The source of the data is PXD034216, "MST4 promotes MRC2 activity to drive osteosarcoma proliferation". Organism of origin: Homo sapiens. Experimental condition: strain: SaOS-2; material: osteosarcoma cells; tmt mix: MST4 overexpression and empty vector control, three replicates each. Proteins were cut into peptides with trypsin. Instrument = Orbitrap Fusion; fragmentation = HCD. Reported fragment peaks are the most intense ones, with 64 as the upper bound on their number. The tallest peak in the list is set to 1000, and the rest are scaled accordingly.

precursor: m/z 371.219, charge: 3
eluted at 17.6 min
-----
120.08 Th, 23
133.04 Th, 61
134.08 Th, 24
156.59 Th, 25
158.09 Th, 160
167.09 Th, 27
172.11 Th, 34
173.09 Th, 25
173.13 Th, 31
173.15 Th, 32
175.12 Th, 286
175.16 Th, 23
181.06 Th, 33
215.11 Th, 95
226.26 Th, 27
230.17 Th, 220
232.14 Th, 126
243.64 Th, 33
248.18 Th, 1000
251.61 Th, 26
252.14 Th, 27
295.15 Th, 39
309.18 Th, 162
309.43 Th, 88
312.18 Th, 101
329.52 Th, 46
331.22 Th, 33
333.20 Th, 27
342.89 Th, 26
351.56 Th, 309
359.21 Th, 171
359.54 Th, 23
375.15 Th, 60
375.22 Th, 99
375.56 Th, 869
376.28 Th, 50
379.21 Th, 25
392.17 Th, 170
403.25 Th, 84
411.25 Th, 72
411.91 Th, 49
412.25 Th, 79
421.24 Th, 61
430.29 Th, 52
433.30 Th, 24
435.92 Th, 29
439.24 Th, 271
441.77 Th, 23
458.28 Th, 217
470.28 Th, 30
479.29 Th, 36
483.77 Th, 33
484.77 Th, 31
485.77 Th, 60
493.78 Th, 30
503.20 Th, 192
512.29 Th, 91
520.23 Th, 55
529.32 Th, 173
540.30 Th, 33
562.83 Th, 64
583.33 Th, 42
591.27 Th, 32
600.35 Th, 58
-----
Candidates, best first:
1. [TMT6plex]-EVAATVHR: confident, 99%
Modifications: a TMT 6/10/11-plex tag on the N-terminus; Calculated mass: 1110.6348 Da; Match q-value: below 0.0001; From protein: Condensin-2 complex subunit G2 (NCAPG2, Q86XI2); Position in protein: 1103-1110; Observed mass: 1110.635 Da; Order not shown by the fragments: none
Ion assignments:
y2^2: 156.59
y1-NH3: 158.09
y1: 175.12
whole tag: 230.17
y2-NH3: 295.15
y2: 312.18
a1: 331.22
b1: 359.21
y3: 411.25
a2: 430.29
b2: 458.28
y4: 512.29
b3: 529.32
y5: 583.33
b4: 600.35